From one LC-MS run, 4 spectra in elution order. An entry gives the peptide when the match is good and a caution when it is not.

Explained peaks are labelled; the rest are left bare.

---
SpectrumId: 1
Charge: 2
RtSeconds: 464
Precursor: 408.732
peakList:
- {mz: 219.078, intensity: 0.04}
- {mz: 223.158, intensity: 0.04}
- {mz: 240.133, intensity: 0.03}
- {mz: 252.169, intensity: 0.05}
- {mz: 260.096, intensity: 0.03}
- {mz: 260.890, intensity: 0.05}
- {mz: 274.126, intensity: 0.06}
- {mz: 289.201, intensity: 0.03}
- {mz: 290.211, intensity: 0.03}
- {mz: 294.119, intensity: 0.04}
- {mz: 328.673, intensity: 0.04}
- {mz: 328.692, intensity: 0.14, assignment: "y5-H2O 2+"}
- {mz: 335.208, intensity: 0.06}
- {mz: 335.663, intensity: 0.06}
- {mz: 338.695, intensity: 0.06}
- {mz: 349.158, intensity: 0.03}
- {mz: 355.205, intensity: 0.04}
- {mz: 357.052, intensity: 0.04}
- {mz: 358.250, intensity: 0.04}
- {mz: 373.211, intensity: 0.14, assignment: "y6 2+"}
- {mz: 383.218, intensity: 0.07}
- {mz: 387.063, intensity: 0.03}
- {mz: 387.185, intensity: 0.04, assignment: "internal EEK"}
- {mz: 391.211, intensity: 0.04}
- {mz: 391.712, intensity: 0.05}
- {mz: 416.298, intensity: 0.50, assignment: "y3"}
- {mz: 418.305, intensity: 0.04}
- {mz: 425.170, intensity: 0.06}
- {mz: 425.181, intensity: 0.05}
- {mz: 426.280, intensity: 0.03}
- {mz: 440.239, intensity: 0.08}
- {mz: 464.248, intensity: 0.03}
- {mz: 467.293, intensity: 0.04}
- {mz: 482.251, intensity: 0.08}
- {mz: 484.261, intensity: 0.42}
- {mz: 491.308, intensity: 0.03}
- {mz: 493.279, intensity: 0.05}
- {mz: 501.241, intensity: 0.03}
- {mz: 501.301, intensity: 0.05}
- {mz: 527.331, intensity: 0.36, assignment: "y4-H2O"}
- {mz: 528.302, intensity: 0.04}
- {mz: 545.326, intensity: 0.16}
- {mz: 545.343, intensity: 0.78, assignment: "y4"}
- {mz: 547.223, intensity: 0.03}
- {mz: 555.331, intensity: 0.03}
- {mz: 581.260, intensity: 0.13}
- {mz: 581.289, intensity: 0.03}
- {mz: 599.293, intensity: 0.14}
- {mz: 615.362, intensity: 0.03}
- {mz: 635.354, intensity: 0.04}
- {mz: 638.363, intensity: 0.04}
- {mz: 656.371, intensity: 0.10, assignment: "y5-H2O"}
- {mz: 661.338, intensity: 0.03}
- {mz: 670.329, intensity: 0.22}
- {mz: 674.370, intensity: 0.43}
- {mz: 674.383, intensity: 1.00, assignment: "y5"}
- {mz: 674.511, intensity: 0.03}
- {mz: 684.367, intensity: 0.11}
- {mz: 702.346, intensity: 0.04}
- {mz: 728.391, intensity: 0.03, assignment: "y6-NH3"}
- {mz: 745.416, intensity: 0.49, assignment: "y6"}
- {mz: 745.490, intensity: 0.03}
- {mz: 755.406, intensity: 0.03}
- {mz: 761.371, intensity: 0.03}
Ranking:
* AAEEKLR - highly likely, 90%
Molecular formula: C34H61N11O12
Monoisotopic mass: 815.4501 Da
Measured neutral mass: 815.449 Da

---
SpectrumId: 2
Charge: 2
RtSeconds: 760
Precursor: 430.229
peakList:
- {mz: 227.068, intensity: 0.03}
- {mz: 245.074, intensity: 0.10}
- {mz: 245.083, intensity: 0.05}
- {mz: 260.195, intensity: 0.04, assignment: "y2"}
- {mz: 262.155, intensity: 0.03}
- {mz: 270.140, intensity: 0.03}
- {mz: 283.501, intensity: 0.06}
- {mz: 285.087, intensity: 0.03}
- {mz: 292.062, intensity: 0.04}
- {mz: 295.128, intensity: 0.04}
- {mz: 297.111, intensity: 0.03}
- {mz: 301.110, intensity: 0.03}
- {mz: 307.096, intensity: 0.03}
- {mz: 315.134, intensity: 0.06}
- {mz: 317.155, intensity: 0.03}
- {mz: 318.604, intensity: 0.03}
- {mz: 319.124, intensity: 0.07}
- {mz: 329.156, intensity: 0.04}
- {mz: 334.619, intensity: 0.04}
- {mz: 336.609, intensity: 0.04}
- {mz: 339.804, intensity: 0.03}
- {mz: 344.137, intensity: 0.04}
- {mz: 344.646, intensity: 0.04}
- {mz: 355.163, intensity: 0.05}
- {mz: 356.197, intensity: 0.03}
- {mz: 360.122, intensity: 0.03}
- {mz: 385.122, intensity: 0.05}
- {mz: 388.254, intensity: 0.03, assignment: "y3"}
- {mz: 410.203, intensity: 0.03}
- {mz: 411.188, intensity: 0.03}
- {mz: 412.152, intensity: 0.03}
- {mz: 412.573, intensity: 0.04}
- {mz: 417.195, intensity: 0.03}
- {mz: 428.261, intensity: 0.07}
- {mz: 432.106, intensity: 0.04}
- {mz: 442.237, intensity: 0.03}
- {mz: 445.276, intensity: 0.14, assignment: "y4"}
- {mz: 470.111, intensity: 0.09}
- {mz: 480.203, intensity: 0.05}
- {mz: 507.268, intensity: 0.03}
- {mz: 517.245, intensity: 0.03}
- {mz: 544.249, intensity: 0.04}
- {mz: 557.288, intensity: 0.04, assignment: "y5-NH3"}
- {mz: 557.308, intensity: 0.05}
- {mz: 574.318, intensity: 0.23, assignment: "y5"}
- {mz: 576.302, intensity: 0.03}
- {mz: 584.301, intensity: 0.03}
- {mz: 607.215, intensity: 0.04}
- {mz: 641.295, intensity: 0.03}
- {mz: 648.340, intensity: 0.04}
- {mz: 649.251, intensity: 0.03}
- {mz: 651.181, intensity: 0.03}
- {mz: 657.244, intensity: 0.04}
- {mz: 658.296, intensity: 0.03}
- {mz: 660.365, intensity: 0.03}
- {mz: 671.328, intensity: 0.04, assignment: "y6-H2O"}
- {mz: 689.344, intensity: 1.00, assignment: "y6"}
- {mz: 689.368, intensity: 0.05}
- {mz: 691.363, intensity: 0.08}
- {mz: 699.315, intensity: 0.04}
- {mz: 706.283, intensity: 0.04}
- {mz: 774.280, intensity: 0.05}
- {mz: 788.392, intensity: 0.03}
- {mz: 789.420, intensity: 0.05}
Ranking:
* AVDEGQLK - almost certain, 99%
Molecular formula: C36H62N10O14
Monoisotopic mass: 858.4447 Da
Species: Caulobacter vibrioides
Measured neutral mass: 858.443 Da

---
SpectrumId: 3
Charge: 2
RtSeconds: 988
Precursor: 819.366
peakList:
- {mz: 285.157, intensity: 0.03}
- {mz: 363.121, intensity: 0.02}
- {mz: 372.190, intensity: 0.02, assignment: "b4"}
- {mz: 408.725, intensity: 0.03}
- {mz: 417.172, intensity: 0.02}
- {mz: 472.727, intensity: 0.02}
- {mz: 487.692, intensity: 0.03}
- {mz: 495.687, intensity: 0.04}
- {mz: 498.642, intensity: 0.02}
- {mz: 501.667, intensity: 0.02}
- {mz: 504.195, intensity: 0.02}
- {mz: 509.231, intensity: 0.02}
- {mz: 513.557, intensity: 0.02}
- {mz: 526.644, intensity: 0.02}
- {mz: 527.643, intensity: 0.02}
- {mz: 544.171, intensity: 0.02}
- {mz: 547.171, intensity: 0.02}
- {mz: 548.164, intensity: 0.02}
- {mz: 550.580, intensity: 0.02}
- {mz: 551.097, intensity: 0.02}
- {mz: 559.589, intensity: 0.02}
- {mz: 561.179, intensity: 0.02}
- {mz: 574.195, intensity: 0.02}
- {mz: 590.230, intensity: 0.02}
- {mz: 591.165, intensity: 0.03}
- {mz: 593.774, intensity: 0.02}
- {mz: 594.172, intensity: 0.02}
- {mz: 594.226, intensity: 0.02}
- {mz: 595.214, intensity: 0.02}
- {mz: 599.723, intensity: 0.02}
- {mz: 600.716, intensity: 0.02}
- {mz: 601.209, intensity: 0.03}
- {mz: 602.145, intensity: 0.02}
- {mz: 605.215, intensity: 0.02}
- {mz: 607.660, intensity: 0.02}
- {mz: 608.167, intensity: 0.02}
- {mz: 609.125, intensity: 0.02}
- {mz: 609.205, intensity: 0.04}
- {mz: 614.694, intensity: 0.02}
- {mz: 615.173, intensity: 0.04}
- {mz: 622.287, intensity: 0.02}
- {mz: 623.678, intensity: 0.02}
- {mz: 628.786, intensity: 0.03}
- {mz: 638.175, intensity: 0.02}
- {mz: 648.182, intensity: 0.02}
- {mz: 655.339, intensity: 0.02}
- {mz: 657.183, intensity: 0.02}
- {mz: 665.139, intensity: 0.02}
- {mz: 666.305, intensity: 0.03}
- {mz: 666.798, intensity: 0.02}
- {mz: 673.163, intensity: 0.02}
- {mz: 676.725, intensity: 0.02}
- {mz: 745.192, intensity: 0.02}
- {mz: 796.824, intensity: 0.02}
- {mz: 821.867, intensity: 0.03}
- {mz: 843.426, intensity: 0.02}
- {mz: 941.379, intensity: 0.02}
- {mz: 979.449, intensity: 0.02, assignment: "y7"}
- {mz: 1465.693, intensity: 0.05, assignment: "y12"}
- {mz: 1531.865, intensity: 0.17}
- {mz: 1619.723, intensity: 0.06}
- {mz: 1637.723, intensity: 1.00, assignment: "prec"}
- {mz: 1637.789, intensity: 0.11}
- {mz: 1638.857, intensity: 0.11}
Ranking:
* GDKADGDKMEWTER - about even, 60%
Measured neutral mass: 1636.717 Da

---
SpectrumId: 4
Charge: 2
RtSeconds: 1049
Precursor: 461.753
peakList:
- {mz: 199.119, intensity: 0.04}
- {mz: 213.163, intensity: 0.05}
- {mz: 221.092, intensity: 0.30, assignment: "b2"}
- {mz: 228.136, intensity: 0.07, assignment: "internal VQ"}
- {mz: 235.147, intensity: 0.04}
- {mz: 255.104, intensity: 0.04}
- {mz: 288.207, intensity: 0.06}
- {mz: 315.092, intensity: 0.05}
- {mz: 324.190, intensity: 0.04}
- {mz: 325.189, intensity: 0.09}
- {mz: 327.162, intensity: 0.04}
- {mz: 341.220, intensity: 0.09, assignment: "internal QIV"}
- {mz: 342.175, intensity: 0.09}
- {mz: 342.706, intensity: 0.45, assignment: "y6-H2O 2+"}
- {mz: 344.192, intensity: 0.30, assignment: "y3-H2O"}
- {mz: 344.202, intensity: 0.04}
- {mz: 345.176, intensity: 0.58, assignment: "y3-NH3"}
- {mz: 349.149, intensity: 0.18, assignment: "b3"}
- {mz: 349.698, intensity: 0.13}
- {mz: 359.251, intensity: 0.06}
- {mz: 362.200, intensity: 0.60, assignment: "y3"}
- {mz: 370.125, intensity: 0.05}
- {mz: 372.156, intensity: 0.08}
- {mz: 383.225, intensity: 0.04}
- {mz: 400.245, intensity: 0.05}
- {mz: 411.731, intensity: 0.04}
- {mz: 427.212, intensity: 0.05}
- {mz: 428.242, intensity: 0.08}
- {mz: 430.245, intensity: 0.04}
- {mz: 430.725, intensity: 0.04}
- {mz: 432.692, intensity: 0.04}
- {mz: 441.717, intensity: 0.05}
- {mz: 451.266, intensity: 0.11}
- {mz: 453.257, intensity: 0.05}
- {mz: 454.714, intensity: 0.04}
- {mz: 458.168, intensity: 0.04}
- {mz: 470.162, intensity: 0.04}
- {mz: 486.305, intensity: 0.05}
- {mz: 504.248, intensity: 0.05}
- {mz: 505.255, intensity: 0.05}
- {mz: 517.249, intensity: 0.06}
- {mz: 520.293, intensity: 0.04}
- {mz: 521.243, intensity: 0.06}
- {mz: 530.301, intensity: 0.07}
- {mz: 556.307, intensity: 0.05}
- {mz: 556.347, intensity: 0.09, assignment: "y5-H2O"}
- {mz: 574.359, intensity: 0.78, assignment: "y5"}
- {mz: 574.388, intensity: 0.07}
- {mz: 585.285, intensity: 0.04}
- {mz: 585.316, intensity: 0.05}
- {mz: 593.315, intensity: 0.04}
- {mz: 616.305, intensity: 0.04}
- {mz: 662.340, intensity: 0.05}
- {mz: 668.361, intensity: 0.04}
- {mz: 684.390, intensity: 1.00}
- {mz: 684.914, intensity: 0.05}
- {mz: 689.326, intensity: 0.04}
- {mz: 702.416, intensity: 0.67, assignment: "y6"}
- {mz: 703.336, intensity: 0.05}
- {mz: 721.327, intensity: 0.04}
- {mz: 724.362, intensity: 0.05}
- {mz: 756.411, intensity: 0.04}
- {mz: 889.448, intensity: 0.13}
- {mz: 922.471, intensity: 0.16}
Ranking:
* GYQIVQSK - more likely than not, 70%
Measured neutral mass: 921.491 Da

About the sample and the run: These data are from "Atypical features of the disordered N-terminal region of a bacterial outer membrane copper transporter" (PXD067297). Species of origin: Caulobacter vibrioides NA1000. Sample details: strain: NA1000; medium: PYE. The digestion used trypsin. Spectrometer: timsTOF Pro.